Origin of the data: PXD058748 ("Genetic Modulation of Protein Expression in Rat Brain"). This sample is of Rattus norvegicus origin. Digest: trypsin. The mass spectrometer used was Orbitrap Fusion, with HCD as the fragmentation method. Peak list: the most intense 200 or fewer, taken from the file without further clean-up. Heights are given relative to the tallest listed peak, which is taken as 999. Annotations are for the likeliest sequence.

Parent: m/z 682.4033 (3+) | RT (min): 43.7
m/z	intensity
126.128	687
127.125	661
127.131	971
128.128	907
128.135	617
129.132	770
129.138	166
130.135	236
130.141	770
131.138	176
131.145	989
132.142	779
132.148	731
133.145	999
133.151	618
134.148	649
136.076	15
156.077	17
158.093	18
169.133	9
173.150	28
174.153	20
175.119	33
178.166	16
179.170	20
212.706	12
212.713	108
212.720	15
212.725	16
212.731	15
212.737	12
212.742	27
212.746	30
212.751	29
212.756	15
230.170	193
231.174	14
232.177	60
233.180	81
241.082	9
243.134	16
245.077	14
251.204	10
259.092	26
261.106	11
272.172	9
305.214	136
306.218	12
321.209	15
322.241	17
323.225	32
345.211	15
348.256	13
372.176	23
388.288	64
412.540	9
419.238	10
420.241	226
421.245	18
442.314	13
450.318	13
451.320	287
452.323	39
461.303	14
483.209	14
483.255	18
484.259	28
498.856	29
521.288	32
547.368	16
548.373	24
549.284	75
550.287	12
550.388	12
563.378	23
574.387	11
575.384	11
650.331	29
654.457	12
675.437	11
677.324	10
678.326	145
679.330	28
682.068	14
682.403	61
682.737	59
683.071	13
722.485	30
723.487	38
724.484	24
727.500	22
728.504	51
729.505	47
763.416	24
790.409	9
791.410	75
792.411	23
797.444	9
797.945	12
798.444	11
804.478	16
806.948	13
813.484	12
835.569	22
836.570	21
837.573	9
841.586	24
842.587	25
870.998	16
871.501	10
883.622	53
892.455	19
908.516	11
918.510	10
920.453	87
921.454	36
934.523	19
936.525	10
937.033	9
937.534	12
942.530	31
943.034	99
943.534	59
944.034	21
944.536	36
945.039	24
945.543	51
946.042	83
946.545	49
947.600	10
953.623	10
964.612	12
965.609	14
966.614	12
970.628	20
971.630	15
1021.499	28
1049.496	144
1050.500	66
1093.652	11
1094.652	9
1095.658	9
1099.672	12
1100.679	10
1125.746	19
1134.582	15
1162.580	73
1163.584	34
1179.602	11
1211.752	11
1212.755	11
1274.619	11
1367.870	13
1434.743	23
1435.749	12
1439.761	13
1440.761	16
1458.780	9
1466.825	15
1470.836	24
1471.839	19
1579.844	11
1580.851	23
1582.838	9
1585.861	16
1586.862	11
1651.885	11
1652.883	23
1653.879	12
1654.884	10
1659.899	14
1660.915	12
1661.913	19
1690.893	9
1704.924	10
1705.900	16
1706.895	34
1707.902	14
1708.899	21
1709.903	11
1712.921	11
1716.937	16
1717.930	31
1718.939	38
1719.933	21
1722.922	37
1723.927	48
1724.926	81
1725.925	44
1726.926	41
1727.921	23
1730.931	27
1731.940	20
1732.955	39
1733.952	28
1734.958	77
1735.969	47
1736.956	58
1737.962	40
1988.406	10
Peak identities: [(126.128, "tag reporter"), (127.125, "tag reporter"), (127.131, "tag reporter"), (128.128, "tag reporter"), (128.135, "tag reporter"), (129.132, "tag reporter"), (129.138, "tag reporter"), (130.135, "tag reporter"), (130.141, "tag reporter"), (131.138, "tag reporter"), (131.145, "tag reporter"), (132.142, "tag reporter"), (132.148, "tag reporter"), (133.145, "tag reporter"), (133.151, "tag reporter"), (134.148, "tag reporter"), (305.214, "tag ion"), (306.218, "tag ion 13C"), (372.176, "internal-EEL"), (420.241, "b1"), (421.245, "b1 13C"), (442.314, "y2^2"), (451.320, "y1"), (452.323, "y1 13C"), (498.856, "y3^2"), (521.288, "a2"), (549.284, "b2"), (550.287, "b2 13C"), (563.378, "y4^2"), (650.331, "a3"), (675.437, "y6-18^2"), (678.326, "b3"), (679.330, "b3 13C"), (682.403, "prec^3"), (682.737, "prec^3 13C"), (683.071, "prec^3 13C2"), (763.416, "a4"), (791.410, "b4"), (792.411, "b4 13C"), (797.945, "b8^2"), (798.444, "b8^2 13C"), (804.478, "y8-18^2"), (813.484, "y8^2"), (883.622, "y2"), (892.455, "a5"), (920.453, "b5"), (921.454, "b5 13C"), (1021.499, "a6"), (1049.496, "b6"), (1050.500, "b6 13C"), (1125.746, "y4"), (1134.582, "a7"), (1162.580, "b7"), (1163.584, "b7 13C"), (1367.870, "y6")]
ID: [TMTpro]-DEELEEIK[TMTpro]K[TMTpro] (confidence 0.99)
Mods: a TMTpro tag on the N-terminus, a TMTpro tag on K8 and a TMTpro tag on K9
Calculated mass: 2044.1874 Da
Precursor mass error: +0.3 ppm
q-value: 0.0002
Order taken from the database: none